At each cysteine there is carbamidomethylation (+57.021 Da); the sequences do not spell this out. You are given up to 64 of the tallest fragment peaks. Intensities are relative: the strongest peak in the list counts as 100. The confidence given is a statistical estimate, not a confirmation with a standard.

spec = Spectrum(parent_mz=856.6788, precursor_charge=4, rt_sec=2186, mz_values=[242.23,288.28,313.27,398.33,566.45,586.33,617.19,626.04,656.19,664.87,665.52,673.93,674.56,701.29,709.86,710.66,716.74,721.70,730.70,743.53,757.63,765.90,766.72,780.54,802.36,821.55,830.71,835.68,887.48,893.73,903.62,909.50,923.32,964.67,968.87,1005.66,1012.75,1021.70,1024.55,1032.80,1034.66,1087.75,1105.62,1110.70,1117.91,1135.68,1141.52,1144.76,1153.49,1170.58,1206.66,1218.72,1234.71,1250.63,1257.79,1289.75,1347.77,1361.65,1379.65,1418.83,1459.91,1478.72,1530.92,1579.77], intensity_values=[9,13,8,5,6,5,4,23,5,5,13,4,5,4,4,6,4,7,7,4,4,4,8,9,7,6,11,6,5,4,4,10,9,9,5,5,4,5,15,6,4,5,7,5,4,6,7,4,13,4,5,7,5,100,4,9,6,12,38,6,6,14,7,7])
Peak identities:
288.28  y2
566.45  y4
665.52  y5
780.54  y6
909.50  y7
1024.55  y8
1153.49  y9
1250.63  y10
626.04  y10^2
1379.65  y11
1478.72  y12
1579.77  y13
242.23  b2
313.27  b3
1144.76  b12
673.93  b14^2
1459.91  b15
1530.92  b16
830.71  b17^2
887.48  b18^2
923.32  b19^2
1087.75  b22^2
1361.65  y11-H2O
821.55  b17-H2O^2
964.67  b20-H2O^2
398.33  a4
Interpretation: LQALGGVPHASLTTLAENATVEPEDEDVYDIR
Confidence: 0.99
Chemical formula: C148H235N39O54
Precursor mass error: +0.6 ppm
Explained intensity: 64%
Backbone bonds with an ion: 19 of 31
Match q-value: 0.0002
Observed mass: 3422.686 Da
Order not fixed by the main ion series: L1-Q2, L4-L12, Y29-D30, I31-R32

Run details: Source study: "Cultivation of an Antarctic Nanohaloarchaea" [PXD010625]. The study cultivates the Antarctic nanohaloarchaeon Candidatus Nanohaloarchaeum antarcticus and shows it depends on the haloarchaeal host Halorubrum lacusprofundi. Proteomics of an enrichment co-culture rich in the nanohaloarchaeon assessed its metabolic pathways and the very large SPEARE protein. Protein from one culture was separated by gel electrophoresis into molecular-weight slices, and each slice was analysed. Sample conditions: run type: fraction series; organism: Candidatus Nanohaloarchaeum antarcticus with Halorubrum lacusprofundi (enrichment co-culture); material: cells (whole cell protein extract); extract: SDS-PAGE gel slice, in-gel trypsin digest; fraction: gel slice 52-95 kDa. The protein sample was treated with trypsin for digestion. Mass spectrometer used: Orbitrap Fusion Lumos. Fragment masses are of low resolution, good to about 0.5 m/z.